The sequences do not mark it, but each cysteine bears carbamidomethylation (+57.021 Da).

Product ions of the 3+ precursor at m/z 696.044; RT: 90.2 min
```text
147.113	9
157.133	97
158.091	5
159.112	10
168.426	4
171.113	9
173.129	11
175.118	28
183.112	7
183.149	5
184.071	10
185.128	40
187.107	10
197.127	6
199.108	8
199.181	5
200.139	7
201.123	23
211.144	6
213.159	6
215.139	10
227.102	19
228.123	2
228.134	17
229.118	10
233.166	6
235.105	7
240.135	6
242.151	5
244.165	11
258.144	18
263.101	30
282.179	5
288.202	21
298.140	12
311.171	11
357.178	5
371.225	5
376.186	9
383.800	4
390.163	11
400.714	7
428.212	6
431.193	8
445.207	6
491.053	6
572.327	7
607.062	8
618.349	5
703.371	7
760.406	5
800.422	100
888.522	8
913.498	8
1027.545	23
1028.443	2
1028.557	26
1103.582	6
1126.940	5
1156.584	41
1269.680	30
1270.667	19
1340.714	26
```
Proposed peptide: ALFDLSVAIENLPMHFLR [secure, 99%]
Formula: C97H152N24O25S; Calculated mass: 2085.1081 Da; Matched intensity: 75%; Bonds covered: 11 of 17; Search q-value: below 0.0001; Source protein: Uncharacterized protein (PHATRDRAFT_46336, B7G0V7); Species: Phaeodactylum tricornutum; Residues whose order the peaks leave open: A1-L2, F3-V7, H15-F16
Fragment matches: a2 (157.133); y1-NH3 (158.091); int. SV-CO (159.112); int. VA (171.113); int. LS-CO (173.129); y1 (175.118); int. LS-H2O (183.112); int. LP-CO (183.149); b2 (185.128); int. SV (187.107); int. NL-CO (200.139); int. LS (201.123); int. LP (211.144); int. NL (228.134); int. DL (229.118); int. FD-CO (235.105); int. SVA-H2O (240.135); int. SVA (258.144); int. FD (263.101); y2 (288.202); int. IEN (357.178); int. LSVA (371.225); int. LFD (376.186); y6++ (400.714); int. AIEN (428.212); y4 (572.327); y5 (703.371); y6 (800.422); y7 (913.498); y8 (1027.545); y8 13C (1028.557); y9 (1156.584); y10 (1269.680); y11 (1340.714)

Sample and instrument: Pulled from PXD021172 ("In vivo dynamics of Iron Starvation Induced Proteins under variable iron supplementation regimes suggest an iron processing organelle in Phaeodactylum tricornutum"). The analysed material came from Phaeodactylum tricornutum. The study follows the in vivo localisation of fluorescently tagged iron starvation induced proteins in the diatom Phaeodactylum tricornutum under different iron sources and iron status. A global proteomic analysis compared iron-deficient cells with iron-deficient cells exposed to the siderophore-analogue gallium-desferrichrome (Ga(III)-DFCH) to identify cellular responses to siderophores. Sample details: material: cells. enzyme=trypsin. The spectra were recorded on Q Exactive Plus.